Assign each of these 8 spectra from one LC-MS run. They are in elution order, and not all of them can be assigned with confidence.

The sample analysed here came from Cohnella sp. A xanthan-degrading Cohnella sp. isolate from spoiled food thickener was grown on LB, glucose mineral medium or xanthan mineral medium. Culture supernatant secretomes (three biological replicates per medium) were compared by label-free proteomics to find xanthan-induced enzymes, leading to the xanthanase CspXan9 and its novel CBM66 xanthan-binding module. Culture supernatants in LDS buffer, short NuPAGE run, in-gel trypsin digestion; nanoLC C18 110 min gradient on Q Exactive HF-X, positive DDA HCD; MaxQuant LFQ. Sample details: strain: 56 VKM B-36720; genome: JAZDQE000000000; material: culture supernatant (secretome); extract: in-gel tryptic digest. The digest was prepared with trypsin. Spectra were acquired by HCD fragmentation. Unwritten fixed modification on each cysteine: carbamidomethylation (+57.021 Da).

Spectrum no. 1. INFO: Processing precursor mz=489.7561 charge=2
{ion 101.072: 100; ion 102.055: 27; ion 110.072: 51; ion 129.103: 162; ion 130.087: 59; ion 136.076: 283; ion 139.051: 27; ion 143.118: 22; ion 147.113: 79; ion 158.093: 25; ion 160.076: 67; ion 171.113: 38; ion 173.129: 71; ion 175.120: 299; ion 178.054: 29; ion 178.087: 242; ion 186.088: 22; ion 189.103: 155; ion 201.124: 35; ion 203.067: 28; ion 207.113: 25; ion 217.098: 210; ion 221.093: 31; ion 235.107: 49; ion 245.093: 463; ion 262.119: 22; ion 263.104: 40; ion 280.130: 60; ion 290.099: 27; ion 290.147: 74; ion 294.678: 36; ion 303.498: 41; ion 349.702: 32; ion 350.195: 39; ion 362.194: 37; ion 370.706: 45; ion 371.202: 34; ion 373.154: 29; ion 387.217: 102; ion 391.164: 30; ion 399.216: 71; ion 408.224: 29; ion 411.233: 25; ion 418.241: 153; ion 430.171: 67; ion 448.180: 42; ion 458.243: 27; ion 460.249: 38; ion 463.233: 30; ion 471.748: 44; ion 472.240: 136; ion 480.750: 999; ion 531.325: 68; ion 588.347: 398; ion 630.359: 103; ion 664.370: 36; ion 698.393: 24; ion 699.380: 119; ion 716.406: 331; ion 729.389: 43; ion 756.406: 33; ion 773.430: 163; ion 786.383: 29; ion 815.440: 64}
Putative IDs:
1. [+42.0106]-YGQGIKDR (confidence 85%)
Calculated monoisotopic mass: 977.4930 Da
Residues the ladder does not order: none
Ion assignments: 175.120 (y1+), 290.147 (y2+), 418.241 (y3+), 531.325 (y4+), 588.347 (y5+), 294.678 (y5++), 716.406 (y6+), 773.430 (y7+), 387.217 (y7++), 263.104 (b2+), 391.164 (b3+), 448.180 (b4+), 158.093 (y1-NH3+), 698.393 (y6-H2O+), 699.380 (y6-NH3+), 349.702 (y6-H2O++), 350.195 (y6-NH3++), 756.406 (y7-NH3+), 245.093 (b2-H2O+), 373.154 (b3-H2O+), 430.171 (b4-H2O+), 786.383 (b7-H2O+), 178.087 (a1+), 235.107 (a2+), 480.750 (precursor-H2O++), 143.118 (GI-CO internal), 171.113 (GI internal), 186.088 (GQ internal), 101.072 (Imm-Q), 136.076 (Imm-Y)

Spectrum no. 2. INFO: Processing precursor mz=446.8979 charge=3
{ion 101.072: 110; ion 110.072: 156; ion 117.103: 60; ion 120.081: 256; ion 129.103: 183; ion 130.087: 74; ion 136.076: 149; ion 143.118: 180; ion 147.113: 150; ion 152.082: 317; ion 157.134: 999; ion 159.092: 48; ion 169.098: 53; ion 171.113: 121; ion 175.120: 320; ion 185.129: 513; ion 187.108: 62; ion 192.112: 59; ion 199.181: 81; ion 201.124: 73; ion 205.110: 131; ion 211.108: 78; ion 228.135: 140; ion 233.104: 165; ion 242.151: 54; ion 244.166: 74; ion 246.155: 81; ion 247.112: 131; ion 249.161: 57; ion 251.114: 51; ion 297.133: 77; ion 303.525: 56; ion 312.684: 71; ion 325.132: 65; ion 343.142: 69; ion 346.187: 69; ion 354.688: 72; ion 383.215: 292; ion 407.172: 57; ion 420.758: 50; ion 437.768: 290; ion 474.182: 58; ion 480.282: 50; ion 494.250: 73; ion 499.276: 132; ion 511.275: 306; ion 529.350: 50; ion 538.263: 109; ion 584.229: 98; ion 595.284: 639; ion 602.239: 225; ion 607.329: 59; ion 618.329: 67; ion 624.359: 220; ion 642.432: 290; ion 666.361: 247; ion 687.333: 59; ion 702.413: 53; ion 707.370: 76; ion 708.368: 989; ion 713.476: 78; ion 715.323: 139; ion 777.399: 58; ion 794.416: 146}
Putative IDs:
1. [+42.0106]-HYMAGILQHAR (confidence 85%)
Calculated monoisotopic mass: 1337.6663 Da
Residues the ladder does not order: H1-Y2, A4-G5
Ion assignments: 175.120 (y1+), 246.155 (y2+), 383.215 (y3+), 192.112 (y3++), 511.275 (y4+), 624.359 (y5+), 312.684 (y5++), 343.142 (b2+), 474.182 (b3+), 602.239 (b5+), 715.323 (b6+), 494.250 (y4-NH3+), 607.329 (y5-NH3+), 325.132 (b2-H2O+), 584.229 (b5-H2O+), 538.263 (b9-H2O++), 152.082 (a1+), 687.333 (a6+), 242.151 (AGI internal), 101.072 (Imm-Q), 110.072 (Imm-H), 136.076 (Imm-Y)

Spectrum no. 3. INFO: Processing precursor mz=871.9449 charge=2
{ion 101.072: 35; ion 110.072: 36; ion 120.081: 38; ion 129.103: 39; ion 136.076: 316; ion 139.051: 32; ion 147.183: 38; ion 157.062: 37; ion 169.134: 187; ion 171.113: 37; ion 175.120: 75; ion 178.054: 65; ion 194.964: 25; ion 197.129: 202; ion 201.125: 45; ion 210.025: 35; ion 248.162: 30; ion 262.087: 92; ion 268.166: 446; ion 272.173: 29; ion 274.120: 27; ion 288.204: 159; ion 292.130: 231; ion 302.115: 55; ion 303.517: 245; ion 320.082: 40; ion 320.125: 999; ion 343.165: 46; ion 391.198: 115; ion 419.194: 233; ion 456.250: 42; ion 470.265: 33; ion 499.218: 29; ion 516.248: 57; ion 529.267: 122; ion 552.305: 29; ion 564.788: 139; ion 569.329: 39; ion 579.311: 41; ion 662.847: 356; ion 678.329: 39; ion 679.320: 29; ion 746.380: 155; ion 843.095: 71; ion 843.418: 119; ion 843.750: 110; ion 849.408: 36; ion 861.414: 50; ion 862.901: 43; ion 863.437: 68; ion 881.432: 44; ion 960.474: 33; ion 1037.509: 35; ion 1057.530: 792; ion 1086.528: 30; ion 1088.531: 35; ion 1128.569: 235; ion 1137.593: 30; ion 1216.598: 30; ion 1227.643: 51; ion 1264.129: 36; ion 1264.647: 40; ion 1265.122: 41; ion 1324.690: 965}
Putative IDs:
1. [+42.0106]-GGYVPVAPVDSQQDIR (confidence 85%)
Calculated monoisotopic mass: 1741.8635 Da
Residues the ladder does not order: G1-G2, S11-D14
Ion assignments: 175.120 (y1+), 288.204 (y2+), 746.380 (y6+), 861.414 (y7+), 960.474 (y8+), 1057.530 (y9+), 529.267 (y9++), 1128.569 (y10+), 564.788 (y10++), 1227.643 (y11+), 1324.690 (y12+), 662.847 (y12++), 157.062 (b2+), 320.125 (b3+), 419.194 (b4+), 516.248 (b5+), 139.051 (b2-H2O+), 302.115 (b3-H2O+), 292.130 (a3+), 391.198 (a4+), 863.437 (precursor-NH3++), 169.134 (VP-CO internal), 171.113 (VA internal), 197.129 (VP internal), 268.166 (PVA internal), 579.311 (PVAPVD internal), 101.072 (Imm-Q), 136.076 (Imm-Y)

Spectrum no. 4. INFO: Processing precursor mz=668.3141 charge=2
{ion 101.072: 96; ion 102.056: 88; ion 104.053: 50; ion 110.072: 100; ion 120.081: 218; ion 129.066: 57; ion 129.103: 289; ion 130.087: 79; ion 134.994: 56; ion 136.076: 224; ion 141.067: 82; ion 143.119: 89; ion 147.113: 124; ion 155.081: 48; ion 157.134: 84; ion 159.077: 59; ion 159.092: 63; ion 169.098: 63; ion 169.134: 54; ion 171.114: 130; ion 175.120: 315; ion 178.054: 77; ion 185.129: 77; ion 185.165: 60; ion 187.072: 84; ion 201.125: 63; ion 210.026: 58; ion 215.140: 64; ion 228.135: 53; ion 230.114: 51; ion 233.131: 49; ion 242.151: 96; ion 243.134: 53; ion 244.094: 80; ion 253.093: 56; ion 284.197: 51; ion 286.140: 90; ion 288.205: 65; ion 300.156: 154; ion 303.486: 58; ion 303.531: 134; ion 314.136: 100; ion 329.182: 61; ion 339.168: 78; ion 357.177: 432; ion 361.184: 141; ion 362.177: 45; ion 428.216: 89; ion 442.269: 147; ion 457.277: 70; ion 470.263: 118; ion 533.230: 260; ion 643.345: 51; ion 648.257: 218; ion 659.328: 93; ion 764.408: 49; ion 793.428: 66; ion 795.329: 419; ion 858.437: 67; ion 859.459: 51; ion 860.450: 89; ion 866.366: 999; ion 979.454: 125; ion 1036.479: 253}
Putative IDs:
1. ADLGLAFDGDADR (confidence 99%)
Calculated monoisotopic mass: 1334.6103 Da
Residues the ladder does not order: A1-D2, G9-D10, A11-D12
Ion assignments: 175.120 (y1+), 361.184 (y3+), 533.230 (y5+), 648.257 (y6+), 795.329 (y7+), 866.366 (y8+), 979.454 (y9+), 1036.479 (y10+), 187.072 (b2+), 300.156 (b3+), 357.177 (b4+), 470.263 (b5+), 339.168 (b4-H2O+), 159.077 (a2+), 329.182 (a4+), 442.269 (a5+), 143.119 (LG-CO internal), 157.134 (LA-CO internal), 171.114 (LG internal), 185.129 (LA internal), 242.151 (GLA internal), 244.094 (GDA internal), 284.197 (LGL internal), 286.140 (DLG internal), 120.081 (Imm-F)

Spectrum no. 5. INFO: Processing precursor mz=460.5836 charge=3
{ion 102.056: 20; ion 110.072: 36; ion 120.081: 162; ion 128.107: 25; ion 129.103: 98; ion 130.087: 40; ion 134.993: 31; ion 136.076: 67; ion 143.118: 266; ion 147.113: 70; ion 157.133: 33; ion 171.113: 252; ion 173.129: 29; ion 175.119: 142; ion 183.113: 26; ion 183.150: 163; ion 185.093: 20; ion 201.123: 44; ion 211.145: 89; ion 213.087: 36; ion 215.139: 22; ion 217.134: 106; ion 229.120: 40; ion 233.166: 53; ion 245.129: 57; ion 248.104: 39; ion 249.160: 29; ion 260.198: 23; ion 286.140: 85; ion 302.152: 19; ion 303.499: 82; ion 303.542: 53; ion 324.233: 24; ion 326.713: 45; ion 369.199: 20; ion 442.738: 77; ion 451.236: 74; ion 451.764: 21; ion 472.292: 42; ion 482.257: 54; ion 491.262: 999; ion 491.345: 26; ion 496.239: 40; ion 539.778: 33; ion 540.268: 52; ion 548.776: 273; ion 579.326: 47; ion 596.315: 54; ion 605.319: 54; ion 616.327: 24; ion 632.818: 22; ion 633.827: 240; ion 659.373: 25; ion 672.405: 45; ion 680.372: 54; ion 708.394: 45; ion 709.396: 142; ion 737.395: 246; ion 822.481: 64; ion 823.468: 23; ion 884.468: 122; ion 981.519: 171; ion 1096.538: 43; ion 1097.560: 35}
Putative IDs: not identified

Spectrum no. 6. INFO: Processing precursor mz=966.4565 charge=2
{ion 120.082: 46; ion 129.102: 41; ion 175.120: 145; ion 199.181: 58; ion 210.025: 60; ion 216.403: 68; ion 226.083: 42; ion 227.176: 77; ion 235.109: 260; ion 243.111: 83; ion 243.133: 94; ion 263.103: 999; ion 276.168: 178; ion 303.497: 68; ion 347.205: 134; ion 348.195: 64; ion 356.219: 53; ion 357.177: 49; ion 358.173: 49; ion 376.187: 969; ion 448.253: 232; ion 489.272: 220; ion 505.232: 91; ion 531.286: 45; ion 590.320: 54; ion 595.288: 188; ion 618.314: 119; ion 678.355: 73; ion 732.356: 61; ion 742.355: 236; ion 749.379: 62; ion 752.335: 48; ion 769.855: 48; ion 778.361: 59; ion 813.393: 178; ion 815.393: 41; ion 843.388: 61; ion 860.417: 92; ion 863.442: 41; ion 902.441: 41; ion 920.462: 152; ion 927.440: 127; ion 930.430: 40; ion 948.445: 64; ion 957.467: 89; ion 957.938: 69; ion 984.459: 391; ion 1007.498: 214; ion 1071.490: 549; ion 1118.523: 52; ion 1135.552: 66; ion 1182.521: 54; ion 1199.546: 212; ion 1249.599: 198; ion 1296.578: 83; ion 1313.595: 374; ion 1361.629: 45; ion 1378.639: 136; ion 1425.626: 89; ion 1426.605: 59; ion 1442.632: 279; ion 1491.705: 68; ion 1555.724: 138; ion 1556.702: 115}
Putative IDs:
1. DFILENQSGNAFM[+15.9949]TATR selected as M+1 (confidence 99%)
Calculated monoisotopic mass: 1929.8891 Da
Residues the ladder does not order: D1-F2
Ion assignments: 175.120 (y1+), 276.168 (y2+), 347.205 (y3+), 448.253 (y4+), 595.288 (y5+), 742.355 (y6+), 813.393 (y7+), 927.440 (y8+), 984.459 (y9+), 1071.490 (y10+), 1199.546 (y11+), 1313.595 (y12+), 1442.632 (y13+), 1555.724 (y14+), 778.361 (y14++), 263.103 (b2+), 376.187 (b3+), 489.272 (b4+), 618.314 (b5+), 732.356 (b6+), 860.417 (b7+), 1118.523 (b10+), 531.286 (y5-CH4SO+), 678.355 (y6-CH4SO+), 863.442 (y8-CH4SO+), 920.462 (y9-CH4SO+), 1007.498 (y10-CH4SO+), 1135.552 (y11-CH4SO+), 1182.521 (y11-NH3+), 1249.599 (y12-CH4SO+), 1378.639 (y13-CH4SO+), 769.855 (y14-NH3++), 358.173 (b3-H2O+), 843.388 (b7-NH3+), 930.430 (b8-NH3+), 235.109 (a2+), 348.195 (a3+), 590.320 (a5+), 199.181 (IL-CO internal), 227.176 (IL internal), 243.111 (NQ internal), 243.133 (LE internal), 356.219 (ILE internal), 357.177 (LEN internal), 120.082 (Imm-F)

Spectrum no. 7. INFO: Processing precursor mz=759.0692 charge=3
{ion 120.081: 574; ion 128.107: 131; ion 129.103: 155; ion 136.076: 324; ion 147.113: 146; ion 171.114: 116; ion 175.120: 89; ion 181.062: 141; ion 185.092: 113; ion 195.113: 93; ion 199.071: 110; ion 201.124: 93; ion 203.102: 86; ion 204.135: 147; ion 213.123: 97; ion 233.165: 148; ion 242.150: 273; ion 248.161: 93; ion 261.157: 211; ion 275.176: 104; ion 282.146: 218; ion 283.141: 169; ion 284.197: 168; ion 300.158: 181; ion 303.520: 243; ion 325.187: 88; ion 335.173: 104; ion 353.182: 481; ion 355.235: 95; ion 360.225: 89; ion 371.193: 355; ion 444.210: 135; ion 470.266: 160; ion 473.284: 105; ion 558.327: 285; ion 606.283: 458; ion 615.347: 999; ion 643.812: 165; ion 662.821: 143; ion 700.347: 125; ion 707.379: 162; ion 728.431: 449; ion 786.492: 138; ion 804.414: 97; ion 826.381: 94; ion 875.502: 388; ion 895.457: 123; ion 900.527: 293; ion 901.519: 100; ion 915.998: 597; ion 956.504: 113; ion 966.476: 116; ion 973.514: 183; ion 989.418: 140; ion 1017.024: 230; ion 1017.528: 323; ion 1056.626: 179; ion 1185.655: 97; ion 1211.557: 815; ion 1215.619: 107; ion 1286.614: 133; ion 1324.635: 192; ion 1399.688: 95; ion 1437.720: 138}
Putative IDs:
1. Q[+0.9840]QLLNESVQTGGSTITQQLAR selected as M+2 (confidence 25%)
2. GALISLEAALDTLSSMERQAAK (confidence 5%)
Ion assignments under the best match: 175.120 (y1+), 615.347 (y5+), 895.457 (y17++), 371.193 (b3+), 470.266 (y4-NH3+), 1215.619 (y12-NH3+), 353.182 (b3-H2O+)

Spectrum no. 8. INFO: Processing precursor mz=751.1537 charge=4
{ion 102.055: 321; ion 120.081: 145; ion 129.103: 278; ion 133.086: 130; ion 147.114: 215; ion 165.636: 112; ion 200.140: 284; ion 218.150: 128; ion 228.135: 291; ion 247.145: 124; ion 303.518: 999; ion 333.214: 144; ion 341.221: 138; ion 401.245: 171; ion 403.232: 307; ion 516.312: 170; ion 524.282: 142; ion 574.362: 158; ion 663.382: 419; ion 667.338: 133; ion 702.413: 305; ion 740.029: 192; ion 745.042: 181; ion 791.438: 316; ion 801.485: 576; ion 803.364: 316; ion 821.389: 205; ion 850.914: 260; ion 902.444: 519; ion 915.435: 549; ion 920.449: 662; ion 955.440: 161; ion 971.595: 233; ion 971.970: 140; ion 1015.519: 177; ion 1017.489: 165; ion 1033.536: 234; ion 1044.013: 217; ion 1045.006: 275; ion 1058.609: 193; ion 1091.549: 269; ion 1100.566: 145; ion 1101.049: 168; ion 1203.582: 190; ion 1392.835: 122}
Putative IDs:
1. KALESDNLDEIKAASDELSGIVQQLSVK selected as M+1 (confidence 90%)
Calculated monoisotopic mass: 2999.5663 Da
Residues the ladder does not order: K1-A2, L3-D16, Q24-L25, S26-V27
Ion assignments: 147.114 (y1+), 333.214 (y3+), 574.362 (y5+), 702.413 (y6+), 801.485 (y7+), 401.245 (y7++), 971.595 (y9+), 1058.609 (y10+), 200.140 (b2+), 850.914 (b16++), 915.435 (b17++), 971.970 (b18++), 1015.519 (b19++), 1044.013 (b20++), 1100.566 (b21++), 129.103 (y1-H2O+), 1091.549 (b21-H2O++), 341.221 (IVQ internal), 102.055 (Imm-E)